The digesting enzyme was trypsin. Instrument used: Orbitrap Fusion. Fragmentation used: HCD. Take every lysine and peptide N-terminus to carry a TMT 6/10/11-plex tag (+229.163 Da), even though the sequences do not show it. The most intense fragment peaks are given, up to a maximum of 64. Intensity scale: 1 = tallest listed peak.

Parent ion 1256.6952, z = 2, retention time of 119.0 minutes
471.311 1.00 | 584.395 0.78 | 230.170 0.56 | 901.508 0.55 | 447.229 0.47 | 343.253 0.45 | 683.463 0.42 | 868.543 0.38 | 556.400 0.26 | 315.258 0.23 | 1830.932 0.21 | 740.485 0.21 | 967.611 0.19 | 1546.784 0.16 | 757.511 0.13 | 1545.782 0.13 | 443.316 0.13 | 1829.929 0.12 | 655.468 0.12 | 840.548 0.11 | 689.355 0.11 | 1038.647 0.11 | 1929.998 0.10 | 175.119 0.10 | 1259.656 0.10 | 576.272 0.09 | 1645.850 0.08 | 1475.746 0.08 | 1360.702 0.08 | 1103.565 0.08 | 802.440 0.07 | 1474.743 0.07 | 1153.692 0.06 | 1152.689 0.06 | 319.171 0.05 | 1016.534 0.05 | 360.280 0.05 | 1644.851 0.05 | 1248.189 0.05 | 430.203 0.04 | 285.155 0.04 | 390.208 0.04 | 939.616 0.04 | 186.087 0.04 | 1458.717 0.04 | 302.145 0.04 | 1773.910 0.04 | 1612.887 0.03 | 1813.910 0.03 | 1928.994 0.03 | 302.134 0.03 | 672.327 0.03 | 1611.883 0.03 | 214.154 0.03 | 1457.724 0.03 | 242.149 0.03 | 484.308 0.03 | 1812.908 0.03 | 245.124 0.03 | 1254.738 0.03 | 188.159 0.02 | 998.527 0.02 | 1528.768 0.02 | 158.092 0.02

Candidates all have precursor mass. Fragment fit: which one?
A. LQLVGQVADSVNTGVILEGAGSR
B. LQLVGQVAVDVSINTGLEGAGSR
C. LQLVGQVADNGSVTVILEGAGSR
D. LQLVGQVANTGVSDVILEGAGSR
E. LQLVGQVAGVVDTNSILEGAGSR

Result: D, LQLVGQVANTGVSDVILEGAGSR. Ion types: b and y; matched: 23 for A, 19 for B, 23 for C, 27 for D and 20 for E.

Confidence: almost certain, 99%
Peak annotations: 175.119 y1, 319.171 y3, 390.208 y4, 447.229 y5, 576.272 y6, 689.355 y7, 802.440 y8, 901.508 y9, 1016.534 y10, 1103.565 y11, 1259.656 y13, 1360.702 y14, 1474.743 y15, 1545.782 y16, 1644.851 y17, 1829.929 y19, 1928.994 y20, 343.253 b1, 471.311 b2, 584.395 b3, 683.463 b4, 740.485 b5, 868.543 b6, 967.611 b7, 1038.647 b8, 1152.689 b9, 1611.883 b14, 158.092 y1-NH3, 245.124 y2-NH3, 302.145 y3-NH3, 430.203 y5-NH3, 672.327 y7-NH3, 998.527 y10-H2O, 1457.724 y15-NH3, 1528.768 y16-NH3, 1812.908 y19-NH3, 315.258 a1, 443.316 a2, 556.400 a3, 655.468 a4, 840.548 a6, 939.616 a7, 1248.189 precursor-NH3^2+, 186.087 int(GQ), 214.154 int(QL-CO), 242.149 int(QL), 285.155 int(VGQ), 302.134 int(VSD), 230.170 intact tag, 1153.692 b9 isotope, 1458.717 y15-NH3 isotope, 1475.746 y15 isotope, 1546.784 y16 isotope, 1612.887 b14 isotope, 1645.850 y17 isotope, 1813.910 y19-NH3 isotope, 1830.932 y19 isotope